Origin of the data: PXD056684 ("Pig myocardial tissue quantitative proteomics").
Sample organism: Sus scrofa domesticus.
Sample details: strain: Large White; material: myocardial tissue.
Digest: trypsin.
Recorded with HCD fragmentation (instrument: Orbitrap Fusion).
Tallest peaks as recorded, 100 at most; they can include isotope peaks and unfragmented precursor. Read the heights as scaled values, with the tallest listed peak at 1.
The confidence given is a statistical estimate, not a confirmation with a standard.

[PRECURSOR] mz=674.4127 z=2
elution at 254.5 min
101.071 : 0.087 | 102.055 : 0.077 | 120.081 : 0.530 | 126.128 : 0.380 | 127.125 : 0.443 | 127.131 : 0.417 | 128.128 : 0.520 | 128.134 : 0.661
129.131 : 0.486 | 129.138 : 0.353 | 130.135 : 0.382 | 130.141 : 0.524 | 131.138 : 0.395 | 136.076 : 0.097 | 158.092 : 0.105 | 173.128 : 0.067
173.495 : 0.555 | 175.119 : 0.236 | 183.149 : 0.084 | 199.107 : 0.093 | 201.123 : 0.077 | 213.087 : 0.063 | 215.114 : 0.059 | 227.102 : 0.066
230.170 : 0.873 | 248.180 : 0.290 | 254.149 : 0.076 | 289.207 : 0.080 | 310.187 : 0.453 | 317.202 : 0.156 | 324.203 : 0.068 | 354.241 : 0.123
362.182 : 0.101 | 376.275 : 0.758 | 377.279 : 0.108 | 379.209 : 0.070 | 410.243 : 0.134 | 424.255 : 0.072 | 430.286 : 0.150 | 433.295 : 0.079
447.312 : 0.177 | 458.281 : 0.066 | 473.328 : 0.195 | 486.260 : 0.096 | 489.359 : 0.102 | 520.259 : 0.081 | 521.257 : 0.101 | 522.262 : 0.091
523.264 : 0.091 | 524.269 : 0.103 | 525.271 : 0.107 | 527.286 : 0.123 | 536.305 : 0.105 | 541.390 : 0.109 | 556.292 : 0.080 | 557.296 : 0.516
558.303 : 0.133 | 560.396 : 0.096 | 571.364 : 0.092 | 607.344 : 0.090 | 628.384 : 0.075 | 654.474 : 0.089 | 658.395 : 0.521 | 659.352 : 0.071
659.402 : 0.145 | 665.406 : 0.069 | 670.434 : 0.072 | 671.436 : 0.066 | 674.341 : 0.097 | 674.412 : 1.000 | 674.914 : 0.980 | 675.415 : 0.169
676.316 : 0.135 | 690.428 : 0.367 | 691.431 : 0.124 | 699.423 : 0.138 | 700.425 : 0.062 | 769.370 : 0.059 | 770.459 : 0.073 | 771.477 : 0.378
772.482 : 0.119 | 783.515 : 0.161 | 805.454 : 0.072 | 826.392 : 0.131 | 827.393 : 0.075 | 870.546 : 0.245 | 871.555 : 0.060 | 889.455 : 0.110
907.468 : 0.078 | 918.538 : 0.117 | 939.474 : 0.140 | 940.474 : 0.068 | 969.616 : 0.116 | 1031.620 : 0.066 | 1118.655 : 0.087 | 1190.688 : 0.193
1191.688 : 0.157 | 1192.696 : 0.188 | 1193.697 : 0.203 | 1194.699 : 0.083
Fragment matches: 175.12 -> y(1) +R, 379.21 -> y(3) +FG, 690.43 -> y(6) +LVV, 805.45 -> y(7) +D, 918.54 -> y(8) +L, 1031.62 -> y(9) +L, 317.20 -> b(1) +(+229.16)-S, 430.29 -> b(2) +L, 658.40 -> b(4) +LD, 771.48 -> b(5) +L, 870.55 -> b(6) +V, 969.62 -> b(7) +V, 158.09 -> y(1)-NH3, 215.11 -> y(2)-NH3, 362.18 -> y(3)-NH3, 289.21 -> a(1), 665.41 -> parent-H2O(2+), 674.41 -> parent(2+), 120.08 -> Imm-F, 230.17 -> whole tag, 126.13 -> reporter, 127.13 -> reporter, 127.13 -> reporter, 128.13 -> reporter, 128.13 -> reporter, 129.13 -> reporter, 129.14 -> reporter, 130.14 -> reporter, 130.14 -> reporter, 131.14 -> reporter, 659.40 -> b(4) isotope, 674.91 -> parent(2+) isotope, 675.42 -> parent(2+) 2nd isotope, 691.43 -> y(6) isotope, 772.48 -> b(5) isotope, 871.56 -> b(6) isotope
First choice: (+229.16)-SLLDLVVFGR (near certain, 99%)
PTMs: a TMT 6/10/11-plex tag on the N-terminus | Elemental formula: C60[13C]4H107N14[15N]O16 | Theoretical neutral mass: 1346.8125 Da | Backbone bonds with an ion: 8 of 9 | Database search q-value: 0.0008 | Neutral mass: 1346.811 Da | Stretches of unproven order: F8-G9